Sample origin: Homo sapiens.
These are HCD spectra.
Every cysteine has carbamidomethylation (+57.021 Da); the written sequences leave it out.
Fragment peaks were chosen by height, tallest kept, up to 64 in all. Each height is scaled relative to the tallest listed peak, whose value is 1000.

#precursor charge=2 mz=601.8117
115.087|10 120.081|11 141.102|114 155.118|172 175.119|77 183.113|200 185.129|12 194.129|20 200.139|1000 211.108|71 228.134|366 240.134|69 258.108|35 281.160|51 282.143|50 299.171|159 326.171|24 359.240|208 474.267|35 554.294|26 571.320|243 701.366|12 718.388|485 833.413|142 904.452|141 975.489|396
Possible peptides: {"NIAADFPDLAR": "near certain, 99%"}
Formula: C53H83N15O17
Monoisotopic mass: 1201.6091 Da
Matched intensity: 86%
Taxon: Homo sapiens
Order not shown by the fragments: N1-I2, L9-A10
Peak annotations: 200.139: a2 | 718.388: y6 | 975.489: y9 | 228.134: b2 | 571.320: y5 | 359.240: y3 | 299.171: b3 | 833.413: y7 | 904.452: y8 | 175.119: y1 | 211.108: b2-NH3 | 281.160: b3-H2O | 282.143: b3-NH3 | 474.267: y4 | 258.108: int(AAD) | 554.294: y5-NH3 | 326.171: int(PDL) | 701.366: y6-NH3 | 185.129: int(IA) | 120.081: imm F